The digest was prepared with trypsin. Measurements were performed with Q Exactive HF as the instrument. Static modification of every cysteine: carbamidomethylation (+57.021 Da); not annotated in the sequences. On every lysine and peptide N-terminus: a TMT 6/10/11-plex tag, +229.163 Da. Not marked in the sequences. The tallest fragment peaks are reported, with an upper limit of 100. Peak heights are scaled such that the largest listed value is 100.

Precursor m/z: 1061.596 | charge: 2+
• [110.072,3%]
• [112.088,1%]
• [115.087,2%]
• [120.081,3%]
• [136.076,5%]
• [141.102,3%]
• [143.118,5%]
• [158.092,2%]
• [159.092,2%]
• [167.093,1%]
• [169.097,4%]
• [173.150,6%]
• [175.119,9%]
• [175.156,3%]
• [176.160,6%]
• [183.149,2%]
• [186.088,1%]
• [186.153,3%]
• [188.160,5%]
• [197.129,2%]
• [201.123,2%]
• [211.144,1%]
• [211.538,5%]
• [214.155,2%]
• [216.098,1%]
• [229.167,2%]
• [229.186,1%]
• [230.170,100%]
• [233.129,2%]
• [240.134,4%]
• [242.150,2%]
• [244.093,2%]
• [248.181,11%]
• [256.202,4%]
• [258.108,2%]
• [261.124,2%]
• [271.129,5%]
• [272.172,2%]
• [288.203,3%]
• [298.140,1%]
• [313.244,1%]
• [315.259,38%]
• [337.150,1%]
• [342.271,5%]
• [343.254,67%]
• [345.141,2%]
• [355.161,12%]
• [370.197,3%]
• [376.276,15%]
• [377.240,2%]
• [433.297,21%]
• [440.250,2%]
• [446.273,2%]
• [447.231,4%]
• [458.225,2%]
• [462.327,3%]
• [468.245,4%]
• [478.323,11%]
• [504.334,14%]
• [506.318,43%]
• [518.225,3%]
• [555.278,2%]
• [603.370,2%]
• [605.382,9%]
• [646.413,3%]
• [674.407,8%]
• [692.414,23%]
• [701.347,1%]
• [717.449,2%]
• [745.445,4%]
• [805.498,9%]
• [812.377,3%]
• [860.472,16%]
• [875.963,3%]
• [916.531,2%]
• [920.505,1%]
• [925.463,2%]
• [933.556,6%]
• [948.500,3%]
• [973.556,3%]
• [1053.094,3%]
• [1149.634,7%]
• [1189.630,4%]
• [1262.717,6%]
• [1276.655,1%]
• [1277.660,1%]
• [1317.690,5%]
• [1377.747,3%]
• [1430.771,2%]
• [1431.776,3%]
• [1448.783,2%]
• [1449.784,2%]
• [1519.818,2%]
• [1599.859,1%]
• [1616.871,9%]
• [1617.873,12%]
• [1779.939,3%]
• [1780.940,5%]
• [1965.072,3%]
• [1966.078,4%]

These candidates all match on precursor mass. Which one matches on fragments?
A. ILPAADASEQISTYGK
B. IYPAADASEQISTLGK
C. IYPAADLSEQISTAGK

C. Series b and y, matched ions: 4 for A, 14 for B and 24 for C.

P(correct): 0.99
Peak annotations:
230.170,tag ion
343.254,b_1
506.318,b_2
315.259,a_1
692.414,y_5
433.297,y_2
860.472,b_6
376.276,y_1
504.334,y_3
1617.873,y_14 13C
355.161,int. PAAD
478.323,a_2
605.382,y_4
805.498,y_6
1616.871,y_14
674.407,b_4
1149.634,y_9
1262.717,y_10
933.556,y_7
1780.940,y_15 13C
1317.690,b_10
136.076,immonium Y
745.445,b_5
1189.630,b_9
169.097,int. PA
468.245,int. PAADL
240.134,int. PAA
973.556,b_7
1377.747,y_11
1779.939,y_15
1431.776,b_11 13C
646.413,a_4
141.102,int. PA-CO
603.370,b_3
916.531,y_7-NH3
1449.784,y_12 13C
345.141,int. SEQ
242.150,int. QI
214.155,int. QI-CO
1430.771,b_11
1448.783,y_12
258.108,int. EQ
1519.818,y_13
201.123,int. LS
555.278,int. PAADLS
458.225,int. LSEQ
717.449,a_5
261.124,int. YP
233.129,int. YP-CO